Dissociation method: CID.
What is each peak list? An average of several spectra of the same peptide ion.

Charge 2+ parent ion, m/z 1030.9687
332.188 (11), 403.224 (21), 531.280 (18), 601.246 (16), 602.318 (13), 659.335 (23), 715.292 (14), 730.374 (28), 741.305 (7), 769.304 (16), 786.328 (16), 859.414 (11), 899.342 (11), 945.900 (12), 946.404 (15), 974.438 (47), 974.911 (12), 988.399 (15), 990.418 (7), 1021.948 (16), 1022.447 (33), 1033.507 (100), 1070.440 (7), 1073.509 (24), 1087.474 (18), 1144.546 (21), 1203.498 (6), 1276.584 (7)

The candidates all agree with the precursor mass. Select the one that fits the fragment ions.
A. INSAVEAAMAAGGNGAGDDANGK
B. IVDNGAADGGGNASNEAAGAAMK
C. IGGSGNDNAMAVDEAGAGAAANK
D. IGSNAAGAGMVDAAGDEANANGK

IGGSGNDNAMAVDEAGAGAAANK, choice C. b and y ions matched in the spectrum: 1 for A, 1 for B, 16 for C and 3 for D.

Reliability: high, 99%
Ion assignments:
| m/z | ion |
|---|---|
| 332.188 | y3 |
| 403.224 | y4 |
| 531.280 | y6 |
| 602.318 | y7 |
| 659.335 | y8 |
| 730.374 | y9 |
| 859.414 | y10 |
| 974.438 | y11 |
| 1073.509 | y12 |
| 1144.546 | y13 |
| 945.900 | y21²⁺ |
| 601.246 | b7 |
| 715.292 | b8 |
| 786.328 | b9 |
| 988.399 | b11 |
| 1087.474 | b12 |
| 769.304 | b9-NH3 |
| 1070.440 | b12-NH3 |
| 1021.948 | p-H2O²⁺ |
| 1022.447 | p-NH3²⁺ |
| 946.404 | y21²⁺ 13C |